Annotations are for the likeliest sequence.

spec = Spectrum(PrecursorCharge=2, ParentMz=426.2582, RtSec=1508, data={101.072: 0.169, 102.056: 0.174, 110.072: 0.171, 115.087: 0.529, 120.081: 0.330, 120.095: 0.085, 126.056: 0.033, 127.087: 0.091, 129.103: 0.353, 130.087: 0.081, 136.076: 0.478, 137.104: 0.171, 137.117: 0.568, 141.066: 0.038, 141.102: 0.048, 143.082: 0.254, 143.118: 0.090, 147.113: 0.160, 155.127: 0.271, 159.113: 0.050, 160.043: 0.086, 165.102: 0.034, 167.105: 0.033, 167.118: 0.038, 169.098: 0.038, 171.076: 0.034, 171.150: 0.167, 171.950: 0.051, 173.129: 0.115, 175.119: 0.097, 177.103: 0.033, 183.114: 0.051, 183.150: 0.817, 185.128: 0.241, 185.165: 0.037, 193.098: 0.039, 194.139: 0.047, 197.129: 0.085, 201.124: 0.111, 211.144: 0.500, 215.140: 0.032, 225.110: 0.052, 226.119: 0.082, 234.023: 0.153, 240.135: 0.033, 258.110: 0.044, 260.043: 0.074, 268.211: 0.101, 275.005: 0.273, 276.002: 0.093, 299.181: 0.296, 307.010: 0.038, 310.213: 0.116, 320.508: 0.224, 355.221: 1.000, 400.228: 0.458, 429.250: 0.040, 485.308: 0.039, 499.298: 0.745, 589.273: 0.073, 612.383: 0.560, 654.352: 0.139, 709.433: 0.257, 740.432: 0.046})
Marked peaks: {"115.087": "a2", "137.117": "y1-H2O", "143.082": "b2", "155.127": "y1", "194.139": "y2-H2O", "240.135": "b3", "299.181": "y3", "310.213": "internal-PLV", "355.221": "y7++", "400.228": "y4", "499.298": "y5", "612.383": "y6", "709.433": "y7"}
Top candidate: AAPLVTSGK[Label:13C(6)15N(2)]
Estimated probability: 0.99
Other possibilities: none close
Theoretical neutral mass: 850.5004 Da
Precursor mass error: +1.7 ppm
Share of listed intensity explained: 44%
Cleavages seen: 6 of 8
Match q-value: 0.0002
Source protein: Ubiquitin-associated protein 2 (UBAP2, Q5T6F2)
Location: 784-792
Observed mass: 850.502 Da

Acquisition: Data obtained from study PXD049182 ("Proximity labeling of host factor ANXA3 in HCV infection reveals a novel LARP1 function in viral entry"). Digestion of the proteins employed trypsin. For these measurements the instrument was Q Exactive and fragmentation was done by HCD.